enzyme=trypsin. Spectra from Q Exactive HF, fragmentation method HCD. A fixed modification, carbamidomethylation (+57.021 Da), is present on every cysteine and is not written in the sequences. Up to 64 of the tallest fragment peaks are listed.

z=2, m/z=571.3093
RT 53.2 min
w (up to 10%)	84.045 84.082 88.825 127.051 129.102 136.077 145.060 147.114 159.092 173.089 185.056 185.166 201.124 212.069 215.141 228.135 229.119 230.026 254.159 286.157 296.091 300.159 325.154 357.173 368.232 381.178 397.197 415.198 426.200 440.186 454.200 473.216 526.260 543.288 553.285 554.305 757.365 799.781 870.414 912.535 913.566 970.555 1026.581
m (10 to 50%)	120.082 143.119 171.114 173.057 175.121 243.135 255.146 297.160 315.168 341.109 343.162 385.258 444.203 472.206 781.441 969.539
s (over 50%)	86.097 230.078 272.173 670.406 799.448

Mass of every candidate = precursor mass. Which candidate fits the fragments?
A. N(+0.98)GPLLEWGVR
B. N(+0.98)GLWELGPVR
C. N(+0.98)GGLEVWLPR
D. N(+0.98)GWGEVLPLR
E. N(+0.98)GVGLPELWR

C: N(+0.98)GGLEVWLPR.

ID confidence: very strong, 99%
Explained peaks: 799.45 y6, 670.41 y5, 230.08 b3, 86.10 Imm-L/I, 272.17 y2, 315.17 a4, 385.26 y3, 173.06 b2, 255.15 y2-NH3, 175.12 y1, 143.12 int GL-CO, 343.16 b4, 472.21 b5, 171.11 int GL, 781.44 y6-H2O, 243.14 int LE, 145.06 a2, 912.54 y7, 300.16 int GLE, 454.20 b5-H2O, 159.09 Imm-W, 1026.58 y9, 325.15 b4-H2O, 84.05 Imm-E-H2O, 215.14 int LE-CO, 415.20 int EVW, 368.23 y3-NH3, 201.12 int EV-CO, 554.31 y4-NH3, 212.07 b3-H2O, 228.14 int GGL, 229.12 int EV, 286.16 int VW